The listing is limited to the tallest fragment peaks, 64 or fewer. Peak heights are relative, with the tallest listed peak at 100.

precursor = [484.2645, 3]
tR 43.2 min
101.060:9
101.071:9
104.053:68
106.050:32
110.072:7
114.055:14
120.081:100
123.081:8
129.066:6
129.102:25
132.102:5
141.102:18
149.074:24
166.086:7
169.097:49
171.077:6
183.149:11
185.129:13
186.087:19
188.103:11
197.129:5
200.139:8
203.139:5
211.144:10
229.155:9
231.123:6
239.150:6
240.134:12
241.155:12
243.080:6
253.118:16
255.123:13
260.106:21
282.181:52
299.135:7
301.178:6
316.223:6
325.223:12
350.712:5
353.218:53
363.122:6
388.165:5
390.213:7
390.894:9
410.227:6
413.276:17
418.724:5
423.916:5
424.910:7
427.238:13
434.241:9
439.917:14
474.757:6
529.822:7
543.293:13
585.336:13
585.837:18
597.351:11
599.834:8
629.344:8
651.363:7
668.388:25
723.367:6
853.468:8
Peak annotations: 106.050 y1+ +S, 253.118 y2+ +F, 723.367 y6+, 260.106 b2+ +MQ, 388.165 b3+ +Q, 629.344 b5+ +KL, 543.293 b9++, 599.834 b10++ +I, 651.363 y11-H2O++, 243.080 b2-NH3+, 101.071 Q immonium, 104.053 M immonium, 120.081 F immonium
Suggested sequence: MQQKLVDKNIFS 99%
Modifications: none; Mass error: +4.6 ppm; Explained intensity: 32%; Measured neutral mass: 1449.772 Da; Order taken from the database: M1-Q2, K4-L5, D7-N9

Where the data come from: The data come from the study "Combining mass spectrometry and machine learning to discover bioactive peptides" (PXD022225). Sample species: Mus musculus. The sample: material: brain; strain: C57BL/KS; genotype: Lepr db/+; health: lean control; time: age 15 weeks. Protease digestion: not performed. Acquired with HCD fragmentation.